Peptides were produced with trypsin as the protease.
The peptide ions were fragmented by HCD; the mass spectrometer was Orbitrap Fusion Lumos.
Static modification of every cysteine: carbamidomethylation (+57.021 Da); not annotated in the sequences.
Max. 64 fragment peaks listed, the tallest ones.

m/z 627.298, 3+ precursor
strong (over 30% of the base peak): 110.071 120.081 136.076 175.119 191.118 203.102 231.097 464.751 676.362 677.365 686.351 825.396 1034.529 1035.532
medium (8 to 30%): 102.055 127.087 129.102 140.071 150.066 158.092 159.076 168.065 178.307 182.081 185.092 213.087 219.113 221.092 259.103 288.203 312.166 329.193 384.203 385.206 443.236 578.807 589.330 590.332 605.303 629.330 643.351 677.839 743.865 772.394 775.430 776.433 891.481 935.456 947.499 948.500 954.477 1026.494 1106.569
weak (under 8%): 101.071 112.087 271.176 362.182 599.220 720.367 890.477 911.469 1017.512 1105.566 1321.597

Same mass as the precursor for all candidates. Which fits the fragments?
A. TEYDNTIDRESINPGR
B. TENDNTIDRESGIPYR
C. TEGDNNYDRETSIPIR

A
The matched b and y ions number 12 for A, 3 for B and 4 for C.

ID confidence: 99%
Assigned peaks: 102.055 = immonium E, 112.087 = immonium R-NH3, 136.076 = immonium Y, 158.092 = y1-NH3, 175.119 = y1, 203.102 = a2, 213.087 = b2-H2O, 231.097 = b2, 312.166 = y3-NH3, 329.193 = y3, 443.236 = y4, 464.751 = y8++, 578.807 = y10++, 629.330 = y11++, 643.351 = y6, 677.839 = y12-NH3++, 686.351 = y12++, 743.865 = y13++, 772.394 = y7, 825.396 = y14++, 911.469 = y8-NH3, 1026.494 = y9-NH3